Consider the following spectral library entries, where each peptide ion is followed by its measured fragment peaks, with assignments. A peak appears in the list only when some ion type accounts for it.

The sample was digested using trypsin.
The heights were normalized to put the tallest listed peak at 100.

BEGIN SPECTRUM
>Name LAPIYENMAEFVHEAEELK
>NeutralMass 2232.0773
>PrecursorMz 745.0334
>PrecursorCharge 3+
#mz	I(rel)	Annotation
104.053	5	imm. M
110.071	14	imm. H
120.081	20	imm. F
130.084	14	y1-NH3
136.076	25	imm. Y
147.113	22	y1
157.134	22	a2
169.097	6	AP internal
183.149	100	PI-CO internal
185.128	10	b2
211.144	38	PI internal
218.097	3	NM-CO internal
246.091	5	NM internal
249.160	7	IY-CO internal
260.195	21	y2
265.119	10	YE-CO internal
267.109	2	HE internal
277.154	3	IY internal
282.182	6	b3
293.114	14	YE internal
374.204	11	PIY internal
407.156	21	YEN internal
446.170	5	ENMA internal
503.250	9	PIYE internal
518.284	4	y4
589.319	16	y5
617.294	10	PIYEN internal
700.353	4	y6-H2O
718.361	21	y6
855.421	62	y7
954.488	23	y8
976.455	5	y16(2+)
1101.556	28	y9
1212.595	5	y10-H2O
1230.601	32	y10
1301.637	45	y11
1432.677	19	y12
1529.699	5	y13-NH3
1546.719	18	y13
1675.764	14	y14
1821.813	5	y15-NH3
1838.827	44	y15
2048.964	8	y17
END SPECTRUM
ID confidence: 99%